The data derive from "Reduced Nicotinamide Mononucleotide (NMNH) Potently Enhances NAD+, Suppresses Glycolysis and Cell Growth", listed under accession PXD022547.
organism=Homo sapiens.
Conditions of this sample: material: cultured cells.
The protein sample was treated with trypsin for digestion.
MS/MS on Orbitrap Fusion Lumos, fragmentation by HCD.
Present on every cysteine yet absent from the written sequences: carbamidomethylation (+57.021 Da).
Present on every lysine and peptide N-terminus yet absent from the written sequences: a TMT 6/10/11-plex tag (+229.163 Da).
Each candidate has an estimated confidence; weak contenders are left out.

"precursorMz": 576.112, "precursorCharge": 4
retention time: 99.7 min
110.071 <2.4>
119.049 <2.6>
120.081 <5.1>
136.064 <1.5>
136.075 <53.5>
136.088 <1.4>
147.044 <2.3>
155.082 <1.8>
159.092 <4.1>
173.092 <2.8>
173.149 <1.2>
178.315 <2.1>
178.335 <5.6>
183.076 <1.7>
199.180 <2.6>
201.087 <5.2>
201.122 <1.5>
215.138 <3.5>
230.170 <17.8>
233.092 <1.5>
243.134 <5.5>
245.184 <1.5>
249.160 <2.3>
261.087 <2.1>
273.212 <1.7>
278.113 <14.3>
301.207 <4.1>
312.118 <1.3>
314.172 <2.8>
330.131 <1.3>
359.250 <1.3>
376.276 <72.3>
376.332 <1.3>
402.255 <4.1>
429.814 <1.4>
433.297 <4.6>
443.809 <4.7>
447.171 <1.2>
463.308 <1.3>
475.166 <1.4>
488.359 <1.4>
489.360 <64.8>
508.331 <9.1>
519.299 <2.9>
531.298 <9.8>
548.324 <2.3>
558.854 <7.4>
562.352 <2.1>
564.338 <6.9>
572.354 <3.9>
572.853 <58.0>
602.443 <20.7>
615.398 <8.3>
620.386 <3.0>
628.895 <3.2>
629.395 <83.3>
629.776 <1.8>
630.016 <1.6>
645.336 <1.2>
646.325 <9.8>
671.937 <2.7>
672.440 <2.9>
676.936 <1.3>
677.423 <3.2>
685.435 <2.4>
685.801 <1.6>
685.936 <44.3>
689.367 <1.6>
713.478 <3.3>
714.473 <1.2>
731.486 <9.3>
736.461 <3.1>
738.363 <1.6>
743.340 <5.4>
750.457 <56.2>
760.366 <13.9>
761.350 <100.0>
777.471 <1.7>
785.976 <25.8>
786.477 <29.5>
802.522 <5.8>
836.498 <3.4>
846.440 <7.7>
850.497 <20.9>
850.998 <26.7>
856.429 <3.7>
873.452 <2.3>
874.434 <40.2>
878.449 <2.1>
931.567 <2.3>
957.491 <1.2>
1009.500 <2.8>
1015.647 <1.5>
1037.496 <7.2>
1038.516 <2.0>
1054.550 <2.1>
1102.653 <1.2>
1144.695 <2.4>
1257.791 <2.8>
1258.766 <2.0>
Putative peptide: IKSVEELLEAELLK, firm
PTMs: only the fixed ones | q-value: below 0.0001 | Taxon: Homo sapiens
Peaks accounted for:
376.276	y1+
489.360	y2+
245.184	y2++
602.443	y3+
731.486	y4+
802.522	y5+
931.567	y6+
443.809	b4++
1015.647	b5+
508.331	b5++
1144.695	b6+
572.853	b6++
1257.791	b7+
629.395	b7++
685.936	b8++
750.457	b9++
785.976	b10++
850.497	b11++
359.250	y1-NH3+
713.478	y4-H2O+
564.338	b6-NH3++
620.386	b7-H2O++
676.936	b8-H2O++
677.423	b8-NH3++
173.092	int(EA-CO)
183.076	int(EA-H2O)
201.087	int(EA)
215.138	int(EL-CO)
243.134	int(EL)
312.118	int(EAE-H2O)
314.172	int(LEA)
330.131	int(EAE)
230.170	cleaved tag
786.477	b10++ M+1
850.998	b11++ M+1